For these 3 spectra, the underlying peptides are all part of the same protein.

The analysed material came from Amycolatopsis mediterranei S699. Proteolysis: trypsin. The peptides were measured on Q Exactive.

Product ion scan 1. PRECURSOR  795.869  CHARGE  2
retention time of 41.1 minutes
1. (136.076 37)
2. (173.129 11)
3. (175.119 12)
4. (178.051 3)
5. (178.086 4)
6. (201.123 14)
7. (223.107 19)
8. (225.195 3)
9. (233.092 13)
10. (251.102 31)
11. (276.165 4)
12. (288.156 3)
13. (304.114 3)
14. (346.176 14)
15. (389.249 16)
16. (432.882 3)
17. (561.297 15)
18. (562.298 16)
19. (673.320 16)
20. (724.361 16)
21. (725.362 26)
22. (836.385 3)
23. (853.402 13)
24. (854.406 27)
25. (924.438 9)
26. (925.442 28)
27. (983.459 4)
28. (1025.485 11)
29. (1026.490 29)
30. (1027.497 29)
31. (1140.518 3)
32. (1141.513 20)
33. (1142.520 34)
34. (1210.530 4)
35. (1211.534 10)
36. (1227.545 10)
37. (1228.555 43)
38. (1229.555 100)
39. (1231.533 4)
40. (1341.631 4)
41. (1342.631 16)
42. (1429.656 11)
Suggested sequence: YSISDTAEYGDLTR [99%]
Ions assigned: 136.076 (immonium Y); 175.119 (y1); 223.107 (a2); 233.092 (b2-H2O); 251.102 (b2); 276.165 (y2); 288.156 (internal SIS); 304.114 (internal SDT); 346.176 (b3-H2O); 389.249 (y3); 561.297 (y5); 724.361 (y6); 853.402 (y7); 924.438 (y8); 1025.485 (y9); 1140.518 (y10); 1227.545 (y11)

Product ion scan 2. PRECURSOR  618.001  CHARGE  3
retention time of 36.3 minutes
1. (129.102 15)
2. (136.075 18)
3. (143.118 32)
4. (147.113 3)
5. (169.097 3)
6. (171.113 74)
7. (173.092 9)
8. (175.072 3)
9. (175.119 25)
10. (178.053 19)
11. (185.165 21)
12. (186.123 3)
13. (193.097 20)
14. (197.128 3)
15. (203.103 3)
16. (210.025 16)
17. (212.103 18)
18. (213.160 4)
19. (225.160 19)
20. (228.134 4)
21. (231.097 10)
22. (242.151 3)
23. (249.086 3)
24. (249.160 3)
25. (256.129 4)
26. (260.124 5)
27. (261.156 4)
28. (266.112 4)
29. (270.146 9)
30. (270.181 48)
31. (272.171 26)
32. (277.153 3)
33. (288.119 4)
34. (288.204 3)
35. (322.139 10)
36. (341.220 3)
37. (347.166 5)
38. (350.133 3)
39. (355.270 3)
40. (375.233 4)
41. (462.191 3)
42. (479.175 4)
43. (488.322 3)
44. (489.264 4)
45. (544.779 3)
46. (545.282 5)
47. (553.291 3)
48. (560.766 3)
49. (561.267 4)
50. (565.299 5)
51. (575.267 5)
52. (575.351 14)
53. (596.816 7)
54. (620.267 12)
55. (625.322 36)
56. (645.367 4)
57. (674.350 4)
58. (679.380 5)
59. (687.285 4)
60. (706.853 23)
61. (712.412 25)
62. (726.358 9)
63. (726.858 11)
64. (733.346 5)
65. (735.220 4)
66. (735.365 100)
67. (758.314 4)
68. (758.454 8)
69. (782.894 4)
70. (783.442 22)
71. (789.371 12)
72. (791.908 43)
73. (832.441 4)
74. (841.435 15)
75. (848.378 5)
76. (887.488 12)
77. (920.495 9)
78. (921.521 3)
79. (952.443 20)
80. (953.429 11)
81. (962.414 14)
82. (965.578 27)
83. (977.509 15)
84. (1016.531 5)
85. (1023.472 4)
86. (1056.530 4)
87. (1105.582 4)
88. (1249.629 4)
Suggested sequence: VAVIGYGSQGHAHSLSLR [99%]
Ions assigned: 136.075 (immonium Y); 143.118 (a2); 171.113 (b2); 175.119 (y1); 185.165 (internal VI-CO); 213.160 (internal VI); 270.181 (b3); 288.204 (y2); 341.220 (internal AVIG); 375.233 (y3); 488.322 (y4); 489.264 (y9++); 544.779 (y10-NH3++); 553.291 (y10++); 575.351 (y5); 596.816 (y11++); 625.322 (y12++); 706.853 (y13++); 712.412 (y6); 726.358 (y14-H2O++); 726.858 (y14-NH3++); 735.365 (y14++); 782.894 (b16++); 783.442 (y7); 791.908 (y15++); 832.441 (y16-H2O++); 841.435 (y16++); 920.495 (y8); 977.509 (y9); 1105.582 (y10); 1249.629 (y12)

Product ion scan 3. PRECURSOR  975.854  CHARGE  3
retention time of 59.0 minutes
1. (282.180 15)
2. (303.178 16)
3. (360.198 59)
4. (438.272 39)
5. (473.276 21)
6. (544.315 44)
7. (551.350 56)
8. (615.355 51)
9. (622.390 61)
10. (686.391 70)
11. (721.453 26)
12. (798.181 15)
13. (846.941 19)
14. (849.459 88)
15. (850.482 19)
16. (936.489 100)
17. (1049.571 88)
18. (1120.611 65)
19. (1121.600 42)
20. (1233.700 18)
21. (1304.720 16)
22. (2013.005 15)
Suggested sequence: GVPALIAVEQDASGNAQALALSYAAAIGGAR [99%]
Ions assigned: 282.180 (internal PAL); 303.178 (y3); 360.198 (y4); 438.272 (b5); 473.276 (y5); 544.315 (y6); 551.350 (b6); 615.355 (y7); 622.390 (b7); 686.391 (y8); 721.453 (b8); 849.459 (y9); 936.489 (y10); 1049.571 (y11); 1120.611 (y12); 1233.700 (y13); 1304.720 (y14)

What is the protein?
Ketol-acid reductoisomerase (NADP(+)) (ilvC, A0A9R0NT84).

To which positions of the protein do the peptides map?
VAVIGYGSQGHAHSLSLR (21-38), GVPALIAVEQDASGNAQALALSYAAAIGGAR (147-177), YSISDTAEYGDLTR (250-263).

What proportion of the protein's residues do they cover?
63 of its 337 residues (19%).